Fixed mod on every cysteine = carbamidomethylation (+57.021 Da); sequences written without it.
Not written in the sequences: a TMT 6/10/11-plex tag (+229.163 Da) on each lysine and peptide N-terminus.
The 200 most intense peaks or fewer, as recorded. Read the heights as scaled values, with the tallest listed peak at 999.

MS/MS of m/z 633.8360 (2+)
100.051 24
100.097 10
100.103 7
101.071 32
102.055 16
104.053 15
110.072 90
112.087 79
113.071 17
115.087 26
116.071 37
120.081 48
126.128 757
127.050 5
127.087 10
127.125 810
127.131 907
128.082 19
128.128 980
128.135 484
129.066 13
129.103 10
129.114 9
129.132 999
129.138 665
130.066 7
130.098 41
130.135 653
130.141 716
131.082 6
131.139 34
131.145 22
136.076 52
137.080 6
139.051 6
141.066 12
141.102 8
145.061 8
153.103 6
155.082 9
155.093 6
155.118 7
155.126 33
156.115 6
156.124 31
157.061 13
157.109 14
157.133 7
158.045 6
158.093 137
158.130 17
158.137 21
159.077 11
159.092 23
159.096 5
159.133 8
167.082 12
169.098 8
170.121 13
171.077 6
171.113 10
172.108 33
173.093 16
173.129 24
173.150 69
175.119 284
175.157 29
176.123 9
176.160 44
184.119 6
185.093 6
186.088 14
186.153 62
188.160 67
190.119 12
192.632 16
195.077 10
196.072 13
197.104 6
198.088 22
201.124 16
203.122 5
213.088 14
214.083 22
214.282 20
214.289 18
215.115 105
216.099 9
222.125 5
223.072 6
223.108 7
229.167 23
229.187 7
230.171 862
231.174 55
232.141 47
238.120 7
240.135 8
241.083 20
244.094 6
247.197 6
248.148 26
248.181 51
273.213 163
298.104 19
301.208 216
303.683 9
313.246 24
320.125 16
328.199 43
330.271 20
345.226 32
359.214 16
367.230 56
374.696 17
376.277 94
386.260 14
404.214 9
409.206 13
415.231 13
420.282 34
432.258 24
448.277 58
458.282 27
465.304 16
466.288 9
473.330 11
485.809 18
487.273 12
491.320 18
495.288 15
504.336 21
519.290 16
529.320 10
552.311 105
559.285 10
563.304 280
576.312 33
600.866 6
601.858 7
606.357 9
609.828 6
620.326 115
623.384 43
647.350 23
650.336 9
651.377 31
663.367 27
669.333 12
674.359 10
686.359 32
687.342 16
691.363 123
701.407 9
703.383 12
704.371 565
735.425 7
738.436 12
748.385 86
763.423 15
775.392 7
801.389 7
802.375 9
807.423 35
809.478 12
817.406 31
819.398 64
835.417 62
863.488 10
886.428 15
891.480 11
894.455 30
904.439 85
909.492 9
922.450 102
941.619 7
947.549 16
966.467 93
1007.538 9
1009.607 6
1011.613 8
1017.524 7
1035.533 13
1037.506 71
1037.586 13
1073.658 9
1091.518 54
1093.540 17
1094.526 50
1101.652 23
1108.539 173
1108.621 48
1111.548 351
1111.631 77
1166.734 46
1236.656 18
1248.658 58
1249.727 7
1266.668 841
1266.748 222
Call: AFDGAGSSLGR [99%]
Molecular formula: C51[13C]4H88N15[15N]O18
Mass error: +0.6 ppm
Protein: RelA-associated inhibitor (PPP1R13L, Q8WUF5)
Protein positions: 145-155
Protein's organism: Homo sapiens
Neutral mass: 1265.657 Da
Stretches of unproven order: none
Peak assignments:
- y1, 175.119
- y2, 232.141
- y3, 345.226
- y4, 432.258
- y5, 519.290
- y6, 576.312
- y7, 647.350
- y8, 704.371
- y9, 819.398
- y10, 966.467
- b1, 301.208
- b2, 448.277
- b3, 563.304
- b4, 620.326
- b5, 691.363
- b6, 748.385
- b7, 835.417
- b8, 922.450
- b9, 1035.533
- y1-H2O, 157.109
- y1-NH3, 158.093
- y2-NH3, 215.115
- y3-NH3, 328.199
- y4-NH3, 415.231
- y6-NH3, 559.285
- y8-H2O, 686.359
- y8-NH3, 687.342
- y9-H2O, 801.389
- y9-NH3, 802.375
- b7-H2O, 817.406
- b8-H2O, 904.439
- b9-H2O, 1017.524
- a1, 273.213
- a2, 420.282
- a5, 663.367
- a7, 807.423
- a8, 894.455
- a9, 1007.538
- precursor, 1266.668
- int. GAG, 186.088
- int. AGS-H2O, 198.088
- int. AGS, 216.099
- int. DGA, 244.094
- int. FDG, 320.125
- R-NH3 immonium, 112.087
- F immonium, 120.081
- R immonium, 129.114
- tag ion, 230.171
- reporter, 126.128
- reporter, 127.125
- reporter, 127.131
- reporter, 128.128
- reporter, 128.135
- reporter, 129.132
- reporter, 129.138
- reporter, 130.135
- reporter, 130.141
- reporter, 131.139
- reporter, 131.145
- y1 isotope, 176.123
- tag ion isotope, 231.174

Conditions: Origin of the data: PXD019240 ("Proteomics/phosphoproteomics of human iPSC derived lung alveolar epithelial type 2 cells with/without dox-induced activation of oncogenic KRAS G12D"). Sampled organism(s): Homo sapiens. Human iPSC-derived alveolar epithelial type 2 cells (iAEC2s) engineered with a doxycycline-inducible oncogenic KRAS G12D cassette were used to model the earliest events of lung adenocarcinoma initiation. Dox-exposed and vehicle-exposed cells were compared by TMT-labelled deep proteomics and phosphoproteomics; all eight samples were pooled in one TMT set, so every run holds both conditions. Conditions of this sample: strain: iPSC line with NKX2-1 GFP and SFTPC tdTomato reporters; material: iPSC-derived alveolar epithelial type 2 cells; genotype: doxycycline-inducible KRAS G12D in AAVS1; extract: whole proteome; tmt mix: doxycycline vs vehicle. The sample was digested using trypsin. Recorded on Q Exactive HF-X. Fragments with a clear isotope pattern were recalculated as singly charged ions.